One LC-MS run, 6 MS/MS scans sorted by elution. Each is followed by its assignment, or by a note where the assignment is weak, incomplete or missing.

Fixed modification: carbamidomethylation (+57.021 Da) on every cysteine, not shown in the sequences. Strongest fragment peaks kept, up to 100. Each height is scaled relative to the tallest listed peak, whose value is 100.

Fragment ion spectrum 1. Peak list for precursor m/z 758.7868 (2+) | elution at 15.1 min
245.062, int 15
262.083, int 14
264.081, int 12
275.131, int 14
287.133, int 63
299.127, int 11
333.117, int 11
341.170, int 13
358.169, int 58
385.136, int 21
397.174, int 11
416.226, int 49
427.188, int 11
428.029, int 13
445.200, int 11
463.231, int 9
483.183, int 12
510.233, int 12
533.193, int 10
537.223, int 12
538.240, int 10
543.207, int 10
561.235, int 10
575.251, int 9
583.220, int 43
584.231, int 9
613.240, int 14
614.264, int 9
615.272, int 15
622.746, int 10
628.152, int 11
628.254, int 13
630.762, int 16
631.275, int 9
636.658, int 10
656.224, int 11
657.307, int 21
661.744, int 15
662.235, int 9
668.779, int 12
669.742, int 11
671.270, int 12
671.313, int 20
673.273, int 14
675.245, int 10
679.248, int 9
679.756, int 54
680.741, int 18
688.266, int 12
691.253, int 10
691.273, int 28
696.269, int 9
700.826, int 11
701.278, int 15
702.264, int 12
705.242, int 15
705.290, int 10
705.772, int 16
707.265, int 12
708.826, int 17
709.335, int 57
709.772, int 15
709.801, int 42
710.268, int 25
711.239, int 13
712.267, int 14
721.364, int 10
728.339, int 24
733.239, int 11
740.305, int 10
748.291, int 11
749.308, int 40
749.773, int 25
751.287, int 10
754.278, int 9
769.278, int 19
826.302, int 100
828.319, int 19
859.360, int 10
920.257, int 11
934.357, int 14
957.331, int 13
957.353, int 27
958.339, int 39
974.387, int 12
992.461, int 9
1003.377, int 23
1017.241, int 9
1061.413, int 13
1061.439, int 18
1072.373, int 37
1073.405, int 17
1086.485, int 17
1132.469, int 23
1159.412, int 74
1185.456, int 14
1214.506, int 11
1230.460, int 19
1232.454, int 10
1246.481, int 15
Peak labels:
416.226	y4+
583.220	y5+ +S[+79.9663]
712.267	y6+ +E
769.278	y7+ +G
826.302	y8+ +G
957.353	y9+ +M
1072.373	y10+ +D
1159.412	y11+ +S
1230.460	y12+ +A
679.756	y13++ +Q
287.133	b3+ +SAQ
358.169	b4+ +A
445.200	b5+ +S
691.273	b7+ +DM
748.291	b8+ +G
934.357	b10+ +GE
671.313	y7-H3PO4+
751.287	y7-H2O+
728.339	y8-H3PO4+
859.360	y9-H3PO4+
974.387	y10-H3PO4+
1061.439	y11-H3PO4+
1132.469	y12-H3PO4+
630.762	y13-H3PO4++
427.188	b5-H2O+
543.207	b6-NH3+
673.273	b7-H2O+
1003.377	b11-H3PO4+
709.801	prec-H3PO4++
749.773	prec-H2O++
Best hit: SAQASDMGGES[+79.9663]PGSR (0.98)

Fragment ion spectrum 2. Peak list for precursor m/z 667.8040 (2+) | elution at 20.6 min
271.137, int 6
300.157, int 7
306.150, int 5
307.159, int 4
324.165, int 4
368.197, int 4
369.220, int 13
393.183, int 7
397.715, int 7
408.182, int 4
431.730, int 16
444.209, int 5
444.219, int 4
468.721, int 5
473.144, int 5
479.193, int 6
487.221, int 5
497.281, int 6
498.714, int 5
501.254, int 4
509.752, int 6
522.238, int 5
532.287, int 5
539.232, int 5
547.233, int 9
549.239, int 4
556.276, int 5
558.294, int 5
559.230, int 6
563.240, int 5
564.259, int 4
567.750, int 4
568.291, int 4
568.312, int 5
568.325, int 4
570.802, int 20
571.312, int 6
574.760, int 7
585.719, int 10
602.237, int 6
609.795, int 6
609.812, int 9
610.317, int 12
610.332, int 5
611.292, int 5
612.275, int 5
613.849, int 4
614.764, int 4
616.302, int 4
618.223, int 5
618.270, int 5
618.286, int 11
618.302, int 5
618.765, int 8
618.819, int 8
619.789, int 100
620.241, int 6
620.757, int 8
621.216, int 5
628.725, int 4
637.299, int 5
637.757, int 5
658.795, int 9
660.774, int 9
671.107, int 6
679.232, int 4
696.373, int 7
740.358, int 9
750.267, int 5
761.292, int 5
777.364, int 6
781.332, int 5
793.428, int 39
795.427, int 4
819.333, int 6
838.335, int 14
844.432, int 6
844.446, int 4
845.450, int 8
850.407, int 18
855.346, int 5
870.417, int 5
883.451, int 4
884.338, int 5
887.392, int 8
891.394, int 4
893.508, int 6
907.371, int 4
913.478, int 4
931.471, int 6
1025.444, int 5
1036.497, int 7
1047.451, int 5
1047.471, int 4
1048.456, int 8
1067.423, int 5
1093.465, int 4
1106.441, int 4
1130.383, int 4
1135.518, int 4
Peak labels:
369.220	y3+ +PPR
497.281	y4+ +Q
568.325	y5+ +A
696.373	y6+ +Q
793.428	y7+ +P
1047.471	y9+ +SS[+79.9663]
567.750	y10++ +S
838.335	b8+
431.730	y8-H3PO4++
1036.497	y10-H3PO4+
559.230	y10-NH3++
444.209	b5-H3PO4+
621.216	b6-H2O+
750.267	b7-NH3+
740.358	b8-H3PO4+
618.819	prec-H3PO4++
658.795	prec-H2O++
Best hit: SLSSS[+79.9663]PQAQPPR (0.95)

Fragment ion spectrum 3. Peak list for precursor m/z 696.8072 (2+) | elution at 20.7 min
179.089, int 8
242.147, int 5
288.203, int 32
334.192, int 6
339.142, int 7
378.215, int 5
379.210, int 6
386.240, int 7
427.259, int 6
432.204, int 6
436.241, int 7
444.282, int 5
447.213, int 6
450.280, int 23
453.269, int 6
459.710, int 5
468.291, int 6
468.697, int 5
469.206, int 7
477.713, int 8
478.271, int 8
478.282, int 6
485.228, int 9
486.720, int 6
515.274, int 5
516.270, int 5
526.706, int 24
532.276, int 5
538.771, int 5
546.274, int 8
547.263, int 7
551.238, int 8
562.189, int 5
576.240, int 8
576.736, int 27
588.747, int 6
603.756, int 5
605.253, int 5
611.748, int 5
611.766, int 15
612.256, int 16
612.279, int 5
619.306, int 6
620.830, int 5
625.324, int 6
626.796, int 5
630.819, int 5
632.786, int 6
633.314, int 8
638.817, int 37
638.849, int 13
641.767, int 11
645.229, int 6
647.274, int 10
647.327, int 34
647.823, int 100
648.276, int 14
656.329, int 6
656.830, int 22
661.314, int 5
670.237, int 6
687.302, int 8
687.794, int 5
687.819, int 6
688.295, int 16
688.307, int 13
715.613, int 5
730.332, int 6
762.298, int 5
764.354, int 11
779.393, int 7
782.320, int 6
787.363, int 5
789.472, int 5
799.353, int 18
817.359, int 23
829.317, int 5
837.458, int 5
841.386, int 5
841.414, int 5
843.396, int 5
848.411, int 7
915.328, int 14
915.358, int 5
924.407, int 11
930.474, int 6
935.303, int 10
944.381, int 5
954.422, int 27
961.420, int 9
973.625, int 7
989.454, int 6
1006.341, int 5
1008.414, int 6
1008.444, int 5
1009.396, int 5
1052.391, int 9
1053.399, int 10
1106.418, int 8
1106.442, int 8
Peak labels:
288.203	y2+ +LR
532.276	y4+ +ED
661.314	y5+ +E
915.358	y7+ +SS[+79.9663]
1052.391	y8+ +H
526.706	y8++
576.240	y9++ +V
611.766	y10++ +A
647.274	y11++ +A
242.147	b3+ +VAA
478.282	b5+ +VH
730.332	y6-H3PO4+
817.359	y7-H3PO4+
954.422	y8-H3PO4+
477.713	y8-H3PO4++
450.280	a5+
647.823	prec-H3PO4++
687.794	prec-H2O++
688.295	prec-NH3++
379.210	internal AAVH
1053.399	y8+ M+1
Best hit: VAAVHSS[+79.9663]EEDLR (0.75); alternatively VAAVHS[+79.9663]SEEDLR (0.25)

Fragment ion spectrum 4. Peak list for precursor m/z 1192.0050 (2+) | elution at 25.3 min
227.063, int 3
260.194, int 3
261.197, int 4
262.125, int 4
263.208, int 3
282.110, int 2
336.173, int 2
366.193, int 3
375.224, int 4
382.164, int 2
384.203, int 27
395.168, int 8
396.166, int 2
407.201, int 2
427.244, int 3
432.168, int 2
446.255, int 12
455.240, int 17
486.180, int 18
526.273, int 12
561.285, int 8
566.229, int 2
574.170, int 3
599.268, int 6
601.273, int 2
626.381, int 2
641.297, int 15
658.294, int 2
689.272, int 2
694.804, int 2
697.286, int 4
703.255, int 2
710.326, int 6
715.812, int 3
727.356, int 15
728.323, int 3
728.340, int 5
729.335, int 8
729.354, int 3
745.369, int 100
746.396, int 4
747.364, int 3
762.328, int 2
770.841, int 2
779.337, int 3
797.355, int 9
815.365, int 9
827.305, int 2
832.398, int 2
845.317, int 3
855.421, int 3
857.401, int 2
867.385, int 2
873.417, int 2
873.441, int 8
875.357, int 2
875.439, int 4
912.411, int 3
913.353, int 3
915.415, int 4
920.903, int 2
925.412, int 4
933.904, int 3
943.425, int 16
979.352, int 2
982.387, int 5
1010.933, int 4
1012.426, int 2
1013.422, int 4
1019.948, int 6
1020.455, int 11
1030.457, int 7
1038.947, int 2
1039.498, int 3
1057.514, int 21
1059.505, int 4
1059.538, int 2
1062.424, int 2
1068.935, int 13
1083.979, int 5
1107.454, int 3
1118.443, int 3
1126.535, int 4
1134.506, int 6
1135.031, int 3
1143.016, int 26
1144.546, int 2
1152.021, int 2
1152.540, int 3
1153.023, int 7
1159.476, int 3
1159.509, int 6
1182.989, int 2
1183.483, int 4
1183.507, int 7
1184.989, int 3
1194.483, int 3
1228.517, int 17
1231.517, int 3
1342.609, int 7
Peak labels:
260.194	y2+ +IK
375.224	y3+ +D
446.255	y4+ +A
561.285	y5+ +D
745.369	y7+ +PS
873.441	y8+ +Q
1057.514	y10+ +PS
1068.935	y20++
384.203	b3+ +FVH
455.240	b4+ +A
526.273	b5+ +A
641.297	b6+ +D
728.340	b7+ +S
815.365	b8+ +S
943.425	b9+ +Q
1030.457	b10+ +S
1159.509	b11+ +E
1062.424	b20++
727.356	y7-H2O+
855.421	y8-H2O+
1039.498	y10-H2O+
1126.535	y11-H3PO4+
1342.609	y13-H3PO4+
1019.948	y20-H3PO4++
366.193	b3-H2O+
710.326	b7-H2O+
797.355	b8-H2O+
925.412	b9-H2O+
1013.422	b10-NH3+
1228.517	b12-H3PO4+
770.841	b15-H3PO4++
427.244	a4+
1143.016	prec-H3PO4++
1182.989	prec-H2O++
1183.483	prec-NH3++
395.168	internal HAAD
432.168	internal SQSE
486.180	internal PSDAD
599.268	internal PSDADI
1020.455	y20-H3PO4++ M+1
Best hit: FVHAADSSQSES[+79.9663]PSQPSDADIK (0.98)

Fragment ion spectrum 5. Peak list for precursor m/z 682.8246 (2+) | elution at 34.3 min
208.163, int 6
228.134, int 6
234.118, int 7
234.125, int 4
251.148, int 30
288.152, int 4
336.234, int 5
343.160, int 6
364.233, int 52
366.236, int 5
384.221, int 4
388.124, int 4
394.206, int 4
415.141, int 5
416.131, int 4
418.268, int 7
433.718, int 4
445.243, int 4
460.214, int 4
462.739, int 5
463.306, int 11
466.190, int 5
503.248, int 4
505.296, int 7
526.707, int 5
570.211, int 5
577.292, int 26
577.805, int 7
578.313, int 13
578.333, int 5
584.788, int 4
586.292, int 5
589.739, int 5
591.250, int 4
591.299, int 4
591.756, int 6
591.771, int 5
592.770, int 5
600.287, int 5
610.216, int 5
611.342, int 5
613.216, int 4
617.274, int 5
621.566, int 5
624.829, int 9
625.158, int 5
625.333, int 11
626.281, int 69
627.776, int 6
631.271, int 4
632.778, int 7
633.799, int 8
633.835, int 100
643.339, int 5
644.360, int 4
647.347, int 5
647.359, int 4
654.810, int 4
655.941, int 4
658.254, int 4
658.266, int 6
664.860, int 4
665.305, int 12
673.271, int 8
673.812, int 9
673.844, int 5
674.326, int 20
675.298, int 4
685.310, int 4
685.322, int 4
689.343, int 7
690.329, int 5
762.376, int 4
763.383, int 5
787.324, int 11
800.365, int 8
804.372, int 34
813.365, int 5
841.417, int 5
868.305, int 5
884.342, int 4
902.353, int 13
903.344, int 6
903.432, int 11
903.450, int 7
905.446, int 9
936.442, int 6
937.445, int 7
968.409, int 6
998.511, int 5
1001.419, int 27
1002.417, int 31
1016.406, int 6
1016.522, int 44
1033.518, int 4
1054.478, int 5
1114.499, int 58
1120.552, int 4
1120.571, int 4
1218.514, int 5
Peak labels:
418.268	y4+
505.296	y5+ +S
787.324	y7+ +S[+79.9663]D
902.353	y8+ +D
1001.419	y9+ +V
1114.499	y10+ +L
626.281	y11++ +H
251.148	b2+ +LH
364.233	b3+ +L
463.306	b4+ +V
578.333	b5+ +D
689.343	y7-H3PO4+
804.372	y8-H3PO4+
884.342	y8-H2O+
903.450	y9-H3PO4+
1016.522	y10-H3PO4+
577.292	y11-H3PO4++
617.274	y11-H2O++
647.347	b6-H3PO4+
762.376	b7-H3PO4+
936.442	b9-H3PO4+
1016.406	b9-H2O+
1120.571	b11-H3PO4+
336.234	a3+
633.835	prec-H3PO4++
673.812	prec-H2O++
674.326	prec-NH3++
937.445	b9-H3PO4+ M+1
1002.417	y9+ M+1
Best hit: LHLVDS[+79.9663]DSSLAK (0.95)

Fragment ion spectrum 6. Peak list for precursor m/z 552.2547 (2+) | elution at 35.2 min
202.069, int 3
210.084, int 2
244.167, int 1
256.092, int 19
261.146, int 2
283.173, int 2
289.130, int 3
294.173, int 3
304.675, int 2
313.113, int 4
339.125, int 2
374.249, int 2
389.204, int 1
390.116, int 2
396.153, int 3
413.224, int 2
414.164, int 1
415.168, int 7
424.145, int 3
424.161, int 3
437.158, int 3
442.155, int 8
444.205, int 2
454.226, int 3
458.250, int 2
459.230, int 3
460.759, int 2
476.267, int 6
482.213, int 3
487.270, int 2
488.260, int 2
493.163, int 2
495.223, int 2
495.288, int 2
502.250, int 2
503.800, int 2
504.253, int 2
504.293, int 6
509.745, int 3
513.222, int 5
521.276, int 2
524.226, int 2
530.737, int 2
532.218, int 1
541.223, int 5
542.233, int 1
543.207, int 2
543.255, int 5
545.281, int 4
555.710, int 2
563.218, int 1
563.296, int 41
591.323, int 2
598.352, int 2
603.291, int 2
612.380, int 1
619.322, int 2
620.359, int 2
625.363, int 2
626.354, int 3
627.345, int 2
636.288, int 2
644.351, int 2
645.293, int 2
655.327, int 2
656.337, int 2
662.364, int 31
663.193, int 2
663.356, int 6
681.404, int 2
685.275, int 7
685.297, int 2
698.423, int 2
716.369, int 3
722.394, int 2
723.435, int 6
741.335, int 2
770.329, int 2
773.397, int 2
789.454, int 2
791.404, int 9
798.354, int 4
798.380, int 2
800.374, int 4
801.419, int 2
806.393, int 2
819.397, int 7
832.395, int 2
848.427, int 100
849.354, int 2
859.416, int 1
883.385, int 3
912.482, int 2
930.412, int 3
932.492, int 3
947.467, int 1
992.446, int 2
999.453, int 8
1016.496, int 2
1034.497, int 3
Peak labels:
476.267	y4+
563.296	y5+ +S
662.364	y6+ +V
791.404	y7+ +E
848.427	y8+ +G
1034.497	y10+ +GE
256.092	b3+ +S[-18.0106]GE
313.113	b4+ +G
442.155	b5+ +E
541.223	b6+ +V
685.275	b8+ +SG
798.354	b9+ +L
289.130	y2-NH3+
458.250	y4-H2O+
545.281	y5-H2O+
644.351	y6-H2O+
773.397	y7-H2O+
424.145	b5-H2O+
414.164	a5+
543.255	prec-H2O++
Best hit: S[-18.0106]GEGEVSGLMR (0.70); alternatively SGE[-18.0106]GEVSGLMR (0.20)

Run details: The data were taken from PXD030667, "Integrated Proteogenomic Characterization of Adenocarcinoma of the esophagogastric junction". This sample is of Homo sapiens origin. Digestion protease: trypsin. Spectra from autoflex.